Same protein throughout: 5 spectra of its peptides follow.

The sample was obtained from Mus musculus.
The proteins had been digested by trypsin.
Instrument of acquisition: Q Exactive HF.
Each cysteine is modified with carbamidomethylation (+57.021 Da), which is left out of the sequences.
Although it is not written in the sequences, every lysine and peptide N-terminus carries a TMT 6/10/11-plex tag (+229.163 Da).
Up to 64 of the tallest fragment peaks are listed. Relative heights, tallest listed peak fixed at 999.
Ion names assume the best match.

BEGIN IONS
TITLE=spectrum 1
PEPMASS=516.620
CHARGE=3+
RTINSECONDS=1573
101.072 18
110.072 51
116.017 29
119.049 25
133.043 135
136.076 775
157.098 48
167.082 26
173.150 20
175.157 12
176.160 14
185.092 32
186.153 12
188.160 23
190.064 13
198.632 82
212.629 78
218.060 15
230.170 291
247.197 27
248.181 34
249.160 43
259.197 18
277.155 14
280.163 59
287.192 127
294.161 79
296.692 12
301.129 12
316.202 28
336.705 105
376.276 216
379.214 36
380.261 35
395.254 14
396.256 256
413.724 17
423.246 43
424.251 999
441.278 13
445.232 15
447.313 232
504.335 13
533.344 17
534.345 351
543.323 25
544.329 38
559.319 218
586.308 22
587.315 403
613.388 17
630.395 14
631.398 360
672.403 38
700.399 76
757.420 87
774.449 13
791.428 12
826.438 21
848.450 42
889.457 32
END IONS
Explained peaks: y1 = 376.276; y2 = 447.313; y3 = 534.345; y4 = 631.398; y4^2 = 316.202; y5 = 791.428; y6 = 848.450; b1 = 287.192; b2 = 424.251; b2^2 = 212.629; b3 = 587.315; b3^2 = 294.161; b4 = 700.399; b5 = 757.420; b5^2 = 379.214; y4-18 = 613.388; a1 = 259.197; a2 = 396.256; a3 = 559.319; a4 = 672.403; internal-PS-28 = 157.098; internal-PS-18 = 167.082; internal-PS = 185.092; internal-GC-28 = 190.064; internal-GC = 218.060; internal-YI-28 = 249.160; internal-YI = 277.155; internal-HY = 301.129; H immonium = 110.072; C(cam) immonium = 133.043; Y immonium = 136.076; whole tag = 230.170
Best hit: GHYIGCPSAK
Match confidence: near certain, 99%

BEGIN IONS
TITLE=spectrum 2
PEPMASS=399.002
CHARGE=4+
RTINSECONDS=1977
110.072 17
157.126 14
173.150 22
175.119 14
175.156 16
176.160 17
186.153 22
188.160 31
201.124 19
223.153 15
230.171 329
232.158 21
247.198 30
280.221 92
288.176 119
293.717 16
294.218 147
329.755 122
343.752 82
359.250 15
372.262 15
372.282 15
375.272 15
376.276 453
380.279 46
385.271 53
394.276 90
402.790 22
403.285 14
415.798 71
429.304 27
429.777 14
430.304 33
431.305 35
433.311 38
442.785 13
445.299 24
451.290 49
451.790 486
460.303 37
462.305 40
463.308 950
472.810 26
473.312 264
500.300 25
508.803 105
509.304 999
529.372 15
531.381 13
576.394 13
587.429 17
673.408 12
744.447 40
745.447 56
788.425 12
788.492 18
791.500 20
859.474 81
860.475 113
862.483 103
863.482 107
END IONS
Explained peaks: y1 = 376.276; y2 = 463.308; y2^2 = 232.158; y3 = 576.394; b1 = 587.429; b1^2 = 294.218; b2^2 = 343.752; b3^2 = 394.276; b4^2 = 451.790; b5^2 = 509.304; y1-17 = 359.250; y2-18 = 445.299; y2-18^2 = 223.153; y4-18 = 673.408; b3-18^2 = 385.271; b4-18^2 = 442.785; b5-18^2 = 500.300; internal-VT = 201.124; whole tag = 230.171
Best hit: KVTDDISK
Match confidence: near certain, 99%

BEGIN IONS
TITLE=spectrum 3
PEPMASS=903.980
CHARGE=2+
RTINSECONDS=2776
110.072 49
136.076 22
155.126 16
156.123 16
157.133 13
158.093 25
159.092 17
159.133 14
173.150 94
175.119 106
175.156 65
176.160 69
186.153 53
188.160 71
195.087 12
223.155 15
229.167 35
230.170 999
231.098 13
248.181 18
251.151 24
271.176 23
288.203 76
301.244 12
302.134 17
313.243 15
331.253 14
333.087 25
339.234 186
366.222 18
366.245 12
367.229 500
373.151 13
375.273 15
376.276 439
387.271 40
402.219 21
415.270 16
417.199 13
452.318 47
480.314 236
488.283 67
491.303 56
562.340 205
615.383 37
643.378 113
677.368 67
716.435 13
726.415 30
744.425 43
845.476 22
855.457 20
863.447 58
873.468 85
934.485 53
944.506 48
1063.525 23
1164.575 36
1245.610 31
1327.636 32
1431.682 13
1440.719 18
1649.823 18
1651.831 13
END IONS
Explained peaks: y1 = 376.276; y2 = 491.303; y3 = 562.340; y4 = 677.368; y5 = 863.447; y6 = 934.485; y7 = 1063.525; y8 = 1164.575; y9 = 1327.636; y10 = 1440.719; b1 = 367.229; b2 = 480.314; b3 = 643.378; b4 = 744.425; b5 = 873.468; b6 = 944.506; b8 = 1245.610; b10 = 1431.682; b4-18 = 726.415; b5-18 = 855.457; a1 = 339.234; a2 = 452.318; a3 = 615.383; a5 = 845.476; internal-TE = 231.098; internal-TEA = 302.134; internal-AWD = 373.151; H immonium = 110.072; Y immonium = 136.076; W immonium = 159.092; whole tag = 230.170
Best hit: HLYTEAWDADK
Match confidence: near certain, 99%

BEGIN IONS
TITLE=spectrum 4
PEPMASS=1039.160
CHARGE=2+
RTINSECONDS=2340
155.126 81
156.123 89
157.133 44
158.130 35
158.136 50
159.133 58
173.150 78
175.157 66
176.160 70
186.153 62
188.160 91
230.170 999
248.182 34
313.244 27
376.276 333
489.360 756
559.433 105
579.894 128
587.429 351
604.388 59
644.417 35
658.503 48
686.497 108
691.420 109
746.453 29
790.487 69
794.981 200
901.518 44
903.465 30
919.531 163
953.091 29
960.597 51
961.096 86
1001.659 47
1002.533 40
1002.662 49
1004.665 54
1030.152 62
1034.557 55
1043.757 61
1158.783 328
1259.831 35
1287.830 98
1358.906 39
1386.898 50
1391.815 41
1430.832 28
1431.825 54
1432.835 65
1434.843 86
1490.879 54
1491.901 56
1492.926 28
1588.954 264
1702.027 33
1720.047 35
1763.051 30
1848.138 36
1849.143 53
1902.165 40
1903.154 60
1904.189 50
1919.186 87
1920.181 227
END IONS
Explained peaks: y1 = 376.276; y2 = 489.360; y3 = 604.388; y4 = 691.420; y5 = 790.487; y6 = 919.531; y7 = 1034.557; y8 = 1391.815; y9 = 1490.879; b1 = 587.429; b2 = 686.497; b3 = 1043.757; b4 = 1158.783; b5 = 1287.830; b5^2 = 644.417; b6 = 1386.898; b8 = 1588.954; b8^2 = 794.981; b9 = 1702.027; y6-18 = 901.518; a1 = 559.433; a2 = 658.503; a5 = 1259.831; a6 = 1358.906; p-18^2 = 1030.152; whole tag = 230.170
Best hit: KVKDEVSDLK
Match confidence: near certain, 99%

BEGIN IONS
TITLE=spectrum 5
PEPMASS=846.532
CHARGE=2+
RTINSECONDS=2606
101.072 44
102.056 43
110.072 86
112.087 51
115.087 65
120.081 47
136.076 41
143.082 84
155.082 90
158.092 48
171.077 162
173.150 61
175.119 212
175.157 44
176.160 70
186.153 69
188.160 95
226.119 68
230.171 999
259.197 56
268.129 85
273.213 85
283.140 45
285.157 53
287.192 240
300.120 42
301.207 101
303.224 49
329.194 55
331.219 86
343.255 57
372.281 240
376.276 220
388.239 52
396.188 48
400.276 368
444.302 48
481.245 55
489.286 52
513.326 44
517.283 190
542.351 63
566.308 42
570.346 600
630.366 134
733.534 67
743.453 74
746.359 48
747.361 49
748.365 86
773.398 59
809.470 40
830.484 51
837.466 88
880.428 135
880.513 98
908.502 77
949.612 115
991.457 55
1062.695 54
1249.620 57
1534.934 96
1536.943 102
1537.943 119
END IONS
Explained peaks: y1 = 376.276; y2 = 733.534; y4 = 949.612; y5 = 1062.695; b1 = 301.207; b2 = 388.239; b3 = 517.283; b4 = 630.366; b5 = 743.453; b6 = 830.484; a1 = 273.213; a3 = 489.286; E immonium = 102.056; whole tag = 230.171
Best hit: ASEIISEKK
Match confidence: near certain, 99%

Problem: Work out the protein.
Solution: Nebulin (Neb, A0A571BF58).